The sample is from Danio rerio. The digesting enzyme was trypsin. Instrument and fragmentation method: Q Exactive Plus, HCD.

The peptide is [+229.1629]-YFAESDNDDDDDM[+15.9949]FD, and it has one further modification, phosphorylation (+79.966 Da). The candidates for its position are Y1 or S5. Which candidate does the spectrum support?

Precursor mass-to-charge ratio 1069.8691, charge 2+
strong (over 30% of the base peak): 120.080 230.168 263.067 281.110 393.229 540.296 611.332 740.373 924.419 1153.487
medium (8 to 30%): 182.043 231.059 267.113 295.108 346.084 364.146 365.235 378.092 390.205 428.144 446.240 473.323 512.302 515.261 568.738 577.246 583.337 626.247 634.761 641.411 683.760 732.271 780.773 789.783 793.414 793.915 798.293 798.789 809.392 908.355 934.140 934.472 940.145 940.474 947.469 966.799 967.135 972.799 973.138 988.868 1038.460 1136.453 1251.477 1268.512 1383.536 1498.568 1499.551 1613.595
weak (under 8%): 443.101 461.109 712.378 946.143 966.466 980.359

A fit to b1+ at 393.229, b2+ at 540.296 and b3+ at 611.332 is obtained with S5 and not with Y1. The modification is on S5: [+229.1629]-YFAES[+79.9663]DNDDDDDM[+15.9949]FD.

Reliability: 0.99
Peak annotations: {"281.11": "y2+ +FD", "428.14": "y3+ +M[+15.9949]", "393.23": "b1+ +[+229.1629]-Y", "540.30": "b2+ +F", "611.33": "b3+ +A", "740.37": "b4+ +E", "364.15": "y3-CH4SO+", "809.39": "b5-H3PO4+", "924.42": "b6-H3PO4+", "1038.46": "b7-H3PO4+", "1153.49": "b8-H3PO4+", "1268.51": "b9-H3PO4+", "1383.54": "b10-H3PO4+", "1498.57": "b11-H3PO4+", "1613.60": "b12-H3PO4+", "365.24": "a1+", "512.30": "a2+", "583.34": "a3+", "712.38": "a4+", "231.06": "int DD", "263.07": "int DM[+15.9949]", "267.11": "int M[+15.9949]F-CO", "295.11": "int M[+15.9949]F", "346.08": "int DDD", "378.09": "int DDM[+15.9949]", "461.11": "int DDDD", "120.08": "imm(F)", "230.17": "cleaved tag"}